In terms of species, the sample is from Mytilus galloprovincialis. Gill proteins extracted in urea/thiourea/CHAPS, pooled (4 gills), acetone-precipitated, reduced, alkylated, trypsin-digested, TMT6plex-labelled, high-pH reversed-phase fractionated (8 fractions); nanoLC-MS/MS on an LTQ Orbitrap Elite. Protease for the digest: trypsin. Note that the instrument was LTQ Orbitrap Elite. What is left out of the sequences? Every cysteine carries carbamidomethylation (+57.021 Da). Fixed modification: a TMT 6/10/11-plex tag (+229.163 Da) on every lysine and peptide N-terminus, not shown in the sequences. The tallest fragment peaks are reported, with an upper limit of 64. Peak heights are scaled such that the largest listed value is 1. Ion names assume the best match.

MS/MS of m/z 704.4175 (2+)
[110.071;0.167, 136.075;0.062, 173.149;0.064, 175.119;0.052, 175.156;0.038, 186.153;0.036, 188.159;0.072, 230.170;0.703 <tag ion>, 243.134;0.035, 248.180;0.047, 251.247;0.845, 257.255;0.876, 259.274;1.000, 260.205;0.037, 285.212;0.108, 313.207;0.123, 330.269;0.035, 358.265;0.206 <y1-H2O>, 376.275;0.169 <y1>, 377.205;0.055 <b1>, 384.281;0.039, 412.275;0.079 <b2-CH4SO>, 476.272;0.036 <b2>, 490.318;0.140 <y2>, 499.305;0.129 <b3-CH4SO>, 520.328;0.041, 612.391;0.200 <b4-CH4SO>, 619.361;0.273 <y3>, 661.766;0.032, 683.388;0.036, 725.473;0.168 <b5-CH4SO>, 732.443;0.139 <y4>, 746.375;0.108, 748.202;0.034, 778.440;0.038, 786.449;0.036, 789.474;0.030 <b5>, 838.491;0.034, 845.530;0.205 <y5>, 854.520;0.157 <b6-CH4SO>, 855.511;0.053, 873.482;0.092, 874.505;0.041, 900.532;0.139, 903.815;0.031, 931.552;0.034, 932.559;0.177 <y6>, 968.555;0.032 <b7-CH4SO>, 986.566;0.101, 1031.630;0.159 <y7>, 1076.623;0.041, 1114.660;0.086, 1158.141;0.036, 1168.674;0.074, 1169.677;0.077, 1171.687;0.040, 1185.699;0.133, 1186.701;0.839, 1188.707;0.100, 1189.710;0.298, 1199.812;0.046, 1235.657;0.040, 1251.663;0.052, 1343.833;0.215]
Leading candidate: M[Oxidation]VSLIENK 0.90
Chemical formula: C56[13C]8H112N12[15N]2O18S | Theoretical neutral mass: 1406.8209 Da | Share of listed intensity explained: 32% | Protein: 14-3-3 protein epsilon (MGAL_10B073787, A0A8B6CCD5) | Taxon: Mytilus galloprovincialis